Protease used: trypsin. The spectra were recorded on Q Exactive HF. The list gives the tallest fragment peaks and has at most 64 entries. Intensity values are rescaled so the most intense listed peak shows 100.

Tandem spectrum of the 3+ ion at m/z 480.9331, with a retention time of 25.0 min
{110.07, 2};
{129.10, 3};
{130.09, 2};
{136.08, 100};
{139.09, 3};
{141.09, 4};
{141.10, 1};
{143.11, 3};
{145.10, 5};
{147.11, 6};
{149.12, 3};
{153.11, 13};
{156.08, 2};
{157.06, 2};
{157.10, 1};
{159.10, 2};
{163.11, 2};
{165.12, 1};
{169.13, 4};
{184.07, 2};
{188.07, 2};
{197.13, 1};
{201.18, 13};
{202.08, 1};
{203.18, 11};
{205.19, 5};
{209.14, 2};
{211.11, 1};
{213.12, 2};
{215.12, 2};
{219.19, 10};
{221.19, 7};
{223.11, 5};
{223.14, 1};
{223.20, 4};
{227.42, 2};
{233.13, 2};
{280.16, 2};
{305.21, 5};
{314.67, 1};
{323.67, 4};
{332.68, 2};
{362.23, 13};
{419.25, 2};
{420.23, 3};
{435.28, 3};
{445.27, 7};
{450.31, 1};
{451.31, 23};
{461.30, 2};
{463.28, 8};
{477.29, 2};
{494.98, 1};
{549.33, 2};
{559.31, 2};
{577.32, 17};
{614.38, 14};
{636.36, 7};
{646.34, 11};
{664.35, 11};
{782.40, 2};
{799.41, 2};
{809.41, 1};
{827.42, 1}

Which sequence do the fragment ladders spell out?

In neutral form, the 3+ precursor at m/z 480.9331 has a mass of 1439.777 Da.

b series | from N-terminus | start H+ (1.007):
b1 362.23: +361.22 = G with the terminal +304.21
b2 463.28: +101.05 = T
b3 577.32: +114.04 = N
b4 664.35: +87.03 = S
b5 827.42: +163.07 = Y
From the last b ion up to MH+ less water: 595.35 = a gap that may be K(+304.21) + Y (this step gives no order)

These steps get as far as [iTRAQ8plex]-GTNSY[gap 595.35], leaving the gaps open.

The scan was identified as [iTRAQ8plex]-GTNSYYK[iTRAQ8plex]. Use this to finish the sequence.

YK[iTRAQ8plex] accounts for the 595.35 gap (calc. 595.364).
Whole peptide: calculated 1439.787 Da, measured 1439.777.

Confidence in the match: 99%
Annotated peaks: 136.08 immonium Y, 184.07 internal NS-H2O, 202.08 internal NS, 305.21 intact tag, 362.23 b(1), 435.28 a(2), 445.27 b(2)-H2O, 451.31 y(1), 463.28 b(2), 549.33 a(3), 559.31 b(3)-H2O, 577.32 b(3), 614.38 y(2), 636.36 a(4), 646.34 b(4)-H2O, 664.35 b(4), 809.41 b(5)-H2O, 827.42 b(5)